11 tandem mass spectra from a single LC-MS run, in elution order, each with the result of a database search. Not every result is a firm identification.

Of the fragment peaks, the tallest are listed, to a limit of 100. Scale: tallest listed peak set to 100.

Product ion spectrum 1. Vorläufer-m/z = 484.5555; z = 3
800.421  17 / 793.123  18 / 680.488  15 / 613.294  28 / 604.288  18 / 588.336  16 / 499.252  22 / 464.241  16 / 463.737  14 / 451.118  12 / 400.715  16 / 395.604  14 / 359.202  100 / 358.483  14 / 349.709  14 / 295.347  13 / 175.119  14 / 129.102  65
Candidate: KPSDGS(ph)PDTKPSR
Assignment confidence: 0.95
Backbone bonds with an ion: 4 of 12 | Taxon: Homo sapiens
Identified fragments:
175.119: y1
359.202: y3
400.715: y7(2+)
463.737: y9-98(2+)
464.241: y9-98(2+) 13C
588.336: y5
613.294: y12-98(2+)
800.421: y7

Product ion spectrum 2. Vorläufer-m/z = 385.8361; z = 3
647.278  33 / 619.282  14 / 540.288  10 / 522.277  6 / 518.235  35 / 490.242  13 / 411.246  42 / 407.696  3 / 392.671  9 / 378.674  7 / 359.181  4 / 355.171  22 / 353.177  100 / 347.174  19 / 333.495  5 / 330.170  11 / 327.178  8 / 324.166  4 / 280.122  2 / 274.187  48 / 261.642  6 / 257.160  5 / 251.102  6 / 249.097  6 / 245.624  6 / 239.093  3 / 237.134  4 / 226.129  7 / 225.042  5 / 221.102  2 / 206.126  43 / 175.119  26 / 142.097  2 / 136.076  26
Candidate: S(ph)REYEHVR
Assignment confidence: 0.99
Backbone bonds with an ion: 5 of 7 | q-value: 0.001 | Taxon: Homo sapiens
Identified fragments:
136.076: imm(Y)
175.119: y1
206.126: y3(2+)
226.129: b2-98
237.134: internal-HV
257.160: y2-17
261.642: y4-18(2+)
274.187: y2
330.170: y7(3+)
353.177: precursor-98(3+)
355.171: b3-98
392.671: b6-98(2+)
407.696: y6-18(2+)
411.246: y3
518.235: b4-98
522.277: y4-18
540.288: y4
647.278: b5-98

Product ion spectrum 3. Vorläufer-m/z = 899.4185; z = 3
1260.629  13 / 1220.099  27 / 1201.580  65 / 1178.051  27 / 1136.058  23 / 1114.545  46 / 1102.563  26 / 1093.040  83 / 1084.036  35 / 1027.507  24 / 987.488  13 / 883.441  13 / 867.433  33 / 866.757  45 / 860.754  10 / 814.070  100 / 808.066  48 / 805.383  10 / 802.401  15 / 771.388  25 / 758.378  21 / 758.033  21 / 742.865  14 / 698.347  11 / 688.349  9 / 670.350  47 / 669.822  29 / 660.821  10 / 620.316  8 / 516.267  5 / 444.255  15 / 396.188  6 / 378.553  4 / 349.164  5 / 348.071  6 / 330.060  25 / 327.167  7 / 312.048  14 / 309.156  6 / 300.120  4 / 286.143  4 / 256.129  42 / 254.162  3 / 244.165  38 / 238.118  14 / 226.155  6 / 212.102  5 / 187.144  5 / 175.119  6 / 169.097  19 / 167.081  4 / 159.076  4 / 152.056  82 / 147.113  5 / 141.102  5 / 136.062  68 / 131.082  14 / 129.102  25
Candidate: SAPASPNHAGVLSAHSSGAQTPES(ph)LSR
Assignment confidence: 0.50
Other contenders: SAPASPNHAGVLSAHSSGAQTPESLS(ph)R [0.45]
Taxon: Homo sapiens
Identified fragments, taking the likeliest candidate:
131.082: a2
141.102: internal-AP-28
159.076: b2
169.097: internal-AP
175.119: y1
212.102: internal-PN
238.118: b3-18
256.129: b3
309.156: b4-18
327.167: b4
349.164: internal-PNH
396.188: b5-18
444.255: y4-98
669.822: y13-98(2+)
670.350: y6-98
742.865: b16(2+)
866.757: precursor-98(3+)
883.441: y18-98(2+)
987.488: y20-98(2+)
1027.507: y10-98
1093.040: y22-98(2+)
1102.563: b12
1114.545: y11-98
1201.580: y12-98
1260.629: b14

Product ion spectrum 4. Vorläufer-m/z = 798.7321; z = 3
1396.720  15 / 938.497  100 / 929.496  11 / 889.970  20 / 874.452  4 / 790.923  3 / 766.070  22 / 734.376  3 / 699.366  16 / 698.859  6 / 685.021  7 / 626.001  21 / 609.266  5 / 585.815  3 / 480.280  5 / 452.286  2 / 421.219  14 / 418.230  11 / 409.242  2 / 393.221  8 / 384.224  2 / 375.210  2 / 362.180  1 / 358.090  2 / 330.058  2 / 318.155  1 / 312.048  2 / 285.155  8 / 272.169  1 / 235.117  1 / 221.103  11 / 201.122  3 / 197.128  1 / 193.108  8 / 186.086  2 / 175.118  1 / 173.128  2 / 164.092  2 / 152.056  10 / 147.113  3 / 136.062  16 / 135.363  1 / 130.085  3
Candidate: SLT(ph)HPPTIAPEGSRPQGGLPSSK
Assignment confidence: 0.60
Other contenders: S(ph)LTHPPTIAPEGSRPQGGLPSSK [0.30]
Taxon: Homo sapiens
Identified fragments, taking the likeliest candidate:
130.085: y1-17
147.113: y1
173.128: a2
186.086: internal-QG
201.122: b2
235.117: internal-HP
409.242: internal-PPTI
418.230: y4
421.219: b4-98
480.280: internal-PPTIA
585.815: y12(2+)
698.859: y14(2+)
734.376: y15(2+)
766.070: precursor-98(3+)
790.923: y16(2+)
889.970: y18(2+)
929.496: y19-18(2+)
938.497: y19(2+)
1396.720: y14

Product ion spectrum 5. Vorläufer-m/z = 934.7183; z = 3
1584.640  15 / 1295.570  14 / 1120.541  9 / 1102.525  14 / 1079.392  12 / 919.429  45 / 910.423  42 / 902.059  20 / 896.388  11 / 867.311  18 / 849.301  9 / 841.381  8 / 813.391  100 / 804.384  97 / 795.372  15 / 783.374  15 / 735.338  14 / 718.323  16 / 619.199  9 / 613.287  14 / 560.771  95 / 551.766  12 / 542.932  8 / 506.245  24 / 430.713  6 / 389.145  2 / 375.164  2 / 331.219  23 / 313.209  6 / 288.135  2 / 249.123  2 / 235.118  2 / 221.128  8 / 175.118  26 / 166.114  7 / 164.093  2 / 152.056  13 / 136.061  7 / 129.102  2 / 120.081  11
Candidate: FTGS(ph)FDDDPDPHRDPYGEEVDRR
Assignment confidence: 0.85
Other contenders: something unlisted [0.15]
Backbone bonds with an ion: 7 of 22 | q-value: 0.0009 | Taxon: Homo sapiens
Identified fragments:
120.081: imm(F)
166.114: y2(2+)
175.118: y1
221.128: a2
235.118: internal-PH
249.123: b2
288.135: b3-18
313.209: y2-18
331.219: y2
375.164: b4-98
430.713: y7(2+)
506.245: internal-DPHR
551.766: y9-18(2+)
560.771: y9(2+)
718.323: internal-PDPHRD
804.384: y13-18(2+)
813.391: y13(2+)
867.311: b8-98
902.059: precursor-98(3+)
910.423: y15-18(2+)
919.429: y15(2+)
1079.392: b10-98
1102.525: y9-18
1120.541: y9
1584.640: b14-98

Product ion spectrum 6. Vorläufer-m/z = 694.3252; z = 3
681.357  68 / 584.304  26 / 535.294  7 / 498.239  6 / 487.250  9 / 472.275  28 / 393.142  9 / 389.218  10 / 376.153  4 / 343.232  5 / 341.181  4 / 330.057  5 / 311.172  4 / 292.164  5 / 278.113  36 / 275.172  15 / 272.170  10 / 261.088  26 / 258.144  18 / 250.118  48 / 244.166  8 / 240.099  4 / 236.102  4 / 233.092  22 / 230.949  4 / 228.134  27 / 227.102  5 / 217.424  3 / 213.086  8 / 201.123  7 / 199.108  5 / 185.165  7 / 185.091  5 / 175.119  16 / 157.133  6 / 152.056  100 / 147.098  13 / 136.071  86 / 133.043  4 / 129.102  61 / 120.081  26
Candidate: NYDPYKPLDIT(ph)PPPDQK
Assignment confidence: 0.80
Other contenders: NYDPY(ph)KPLDITPPPDQK [0.10]
Taxon: Homo sapiens
Identified fragments, taking the likeliest candidate:
129.102: y1-18
250.118: a2
258.144: y2-17
261.088: b2-17
275.172: y2
278.113: b2
292.164: internal-PPP
341.181: y6(2+)
376.153: internal-YDP
389.218: internal-PYK
393.142: b3
487.250: y4
584.304: y5
681.357: y6

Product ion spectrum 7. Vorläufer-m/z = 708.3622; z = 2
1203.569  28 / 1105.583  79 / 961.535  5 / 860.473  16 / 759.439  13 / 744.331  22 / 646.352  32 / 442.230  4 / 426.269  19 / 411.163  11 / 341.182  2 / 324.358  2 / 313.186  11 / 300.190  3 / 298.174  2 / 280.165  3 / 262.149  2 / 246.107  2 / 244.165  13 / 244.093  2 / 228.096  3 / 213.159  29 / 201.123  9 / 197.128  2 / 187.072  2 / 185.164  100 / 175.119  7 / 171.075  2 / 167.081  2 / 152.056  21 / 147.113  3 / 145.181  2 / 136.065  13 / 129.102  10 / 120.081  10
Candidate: VISGTTLGYLS(ph)PK
Assignment confidence: 0.99
Backbone bonds with an ion: 6 of 12 | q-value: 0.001 | Taxon: Homo sapiens
Identified fragments:
129.102: y1-18
147.113: y1
185.164: a2
201.123: internal-IS
213.159: b2
228.096: internal-SGT-18
244.165: y2
246.107: internal-SGT
300.190: b3
313.186: y3-98
411.163: y3
426.269: y4-98
646.352: y6-98
744.331: y6
759.439: y7-98
961.535: y9-98
1105.583: y11-98
1203.569: y11

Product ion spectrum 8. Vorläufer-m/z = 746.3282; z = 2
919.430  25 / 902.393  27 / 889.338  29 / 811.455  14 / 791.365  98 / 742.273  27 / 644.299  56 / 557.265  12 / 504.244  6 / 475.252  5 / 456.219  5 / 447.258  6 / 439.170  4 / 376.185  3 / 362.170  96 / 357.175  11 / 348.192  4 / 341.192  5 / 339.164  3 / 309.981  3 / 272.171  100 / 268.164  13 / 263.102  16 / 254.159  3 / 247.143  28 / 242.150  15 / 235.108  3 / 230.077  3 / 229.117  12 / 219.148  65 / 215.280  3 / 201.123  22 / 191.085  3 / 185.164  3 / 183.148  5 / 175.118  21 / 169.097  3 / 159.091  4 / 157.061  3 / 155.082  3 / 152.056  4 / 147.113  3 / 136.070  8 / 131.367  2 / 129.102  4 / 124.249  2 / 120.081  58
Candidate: VFDLQFSTDS(ph)PR
Assignment confidence: 0.99
Backbone bonds with an ion: 8 of 11 | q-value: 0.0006 | Taxon: Homo sapiens
Identified fragments:
120.081: imm(F)
175.118: y1
201.123: internal-DL-28
219.148: a2
229.117: internal-DL
235.108: internal-FS
242.150: internal-LQ
247.143: b2
254.159: y2-18
263.102: internal-FD
272.171: y2
341.192: y3-98
357.175: internal-DLQ
362.170: b3
376.185: internal-FDL
439.170: y3
447.258: a4
456.219: y4-98
475.252: b4
504.244: internal-FDLQ
557.265: y5-98
644.299: y6-98
742.273: y6
791.365: y7-98
889.338: y7
919.430: y8-98

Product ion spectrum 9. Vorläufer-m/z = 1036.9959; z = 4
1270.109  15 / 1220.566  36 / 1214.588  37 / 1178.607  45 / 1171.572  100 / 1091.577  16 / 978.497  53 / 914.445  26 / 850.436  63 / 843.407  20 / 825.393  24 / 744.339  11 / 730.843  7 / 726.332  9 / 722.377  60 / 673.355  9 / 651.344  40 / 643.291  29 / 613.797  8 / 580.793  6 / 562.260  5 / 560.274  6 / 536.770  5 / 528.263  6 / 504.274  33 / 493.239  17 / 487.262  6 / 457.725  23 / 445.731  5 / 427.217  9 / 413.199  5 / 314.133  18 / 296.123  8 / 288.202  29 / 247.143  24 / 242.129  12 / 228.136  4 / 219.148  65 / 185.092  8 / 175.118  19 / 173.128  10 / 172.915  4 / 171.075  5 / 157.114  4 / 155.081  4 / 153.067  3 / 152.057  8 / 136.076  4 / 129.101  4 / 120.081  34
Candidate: VFPSEITDTVAASTAQSPGMNLSHSAS(ph)SLSLQQAFSELR
Assignment confidence: 0.25
Other contenders: VFPSEITDTVAASTAQSPGMNLSHS(ph)ASSLSLQQAFSELR [0.25]; VFPSEITDTVAASTAQSPGMNLS(ph)HSASSLSLQQAFSELR [0.25]; VFPSEITDTVAASTAQSPGMNLSHSASS(ph)LSLQQAFSELR [0.15]
Taxon: Homo sapiens
Identified fragments, taking the likeliest candidate:
120.081: imm(F)
155.081: internal-PG
175.118: y1
185.092: internal-PS
219.148: a2
228.136: internal-NL
247.143: b2
288.202: y2
296.123: internal-PSE-18
314.133: internal-PSE
427.217: internal-PSEI
504.274: y4
528.263: internal-PSEIT
560.274: b5
643.291: y17(3+)
651.344: y5
673.355: b6
722.377: y6
843.407: y15-18(2+)
850.436: y7
978.497: y8
1091.577: y9
1171.572: y22-98(2+)
1178.607: y10
1220.566: y22(2+)

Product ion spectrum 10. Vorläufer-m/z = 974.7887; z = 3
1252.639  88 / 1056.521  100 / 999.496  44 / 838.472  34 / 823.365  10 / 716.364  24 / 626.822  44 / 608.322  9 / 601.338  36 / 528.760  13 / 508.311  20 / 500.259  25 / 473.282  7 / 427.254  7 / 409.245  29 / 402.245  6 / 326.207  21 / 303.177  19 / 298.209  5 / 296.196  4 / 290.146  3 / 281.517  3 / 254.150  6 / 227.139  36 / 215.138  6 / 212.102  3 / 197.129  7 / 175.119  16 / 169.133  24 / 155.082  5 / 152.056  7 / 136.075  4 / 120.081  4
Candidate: (ac)-ALVTVSRS(ph)PPGS(ph)GASTPVGPWDQAVQR
Assignment confidence: 0.30
Other contenders: (ac)-ALVTVSRS(ph)PPGSGAST(ph)PVGPWDQAVQR [0.30]; (ac)-ALVTVSRS(ph)PPGSGAS(ph)TPVGPWDQAVQR [0.20]; something unlisted [0.20]
Identified fragments, taking the likeliest candidate:
155.082: internal-PG
169.133: internal-PV-28
175.119: y1
197.129: internal-PV
227.139: b2
254.150: internal-PVG
298.209: a3
303.177: y2
326.207: b3
402.245: y3
409.245: b4-18
427.254: b4
473.282: y4
508.311: b5-18
528.760: y9(2+)
601.338: y5
626.822: y11(2+)
716.364: y6
838.472: b8-98
999.496: y8
1056.521: y9
1252.639: y11

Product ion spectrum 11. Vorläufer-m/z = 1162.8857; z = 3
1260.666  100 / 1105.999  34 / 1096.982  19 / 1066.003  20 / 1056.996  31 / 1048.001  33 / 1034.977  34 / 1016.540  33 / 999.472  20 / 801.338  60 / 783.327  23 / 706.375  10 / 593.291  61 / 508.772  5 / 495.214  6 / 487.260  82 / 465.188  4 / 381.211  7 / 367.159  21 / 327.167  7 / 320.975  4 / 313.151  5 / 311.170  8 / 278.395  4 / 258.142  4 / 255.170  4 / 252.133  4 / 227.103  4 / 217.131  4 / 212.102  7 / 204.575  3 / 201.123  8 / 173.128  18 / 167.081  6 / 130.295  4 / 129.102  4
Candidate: SLGSVS(ph)PSSSGFSSPHSGSTISIPFPNVLPDFSK
Assignment confidence: 0.20
Other contenders: SLGSVSPSSSGFSS(ph)PHSGSTISIPFPNVLPDFSK [0.10]; SLGSVSPSSSGFSSPHSGSTIS(ph)IPFPNVLPDFSK [0.05]; SLGS(ph)VSPSSSGFSSPHSGSTISIPFPNVLPDFSK [0.05]; something unlisted [0.60]
Identified fragments, taking the likeliest candidate:
129.102: y1-18
173.128: a2
201.123: b2
258.142: b3
311.170: internal-PNV
327.167: b4-18
381.211: y3
508.772: y9(2+)
593.291: y5
706.375: y6
1016.540: y9
1260.666: y11

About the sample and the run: Sample: Homo sapiens. Enzymatic digestion was performed using trypsin. Run on Q Exactive Plus.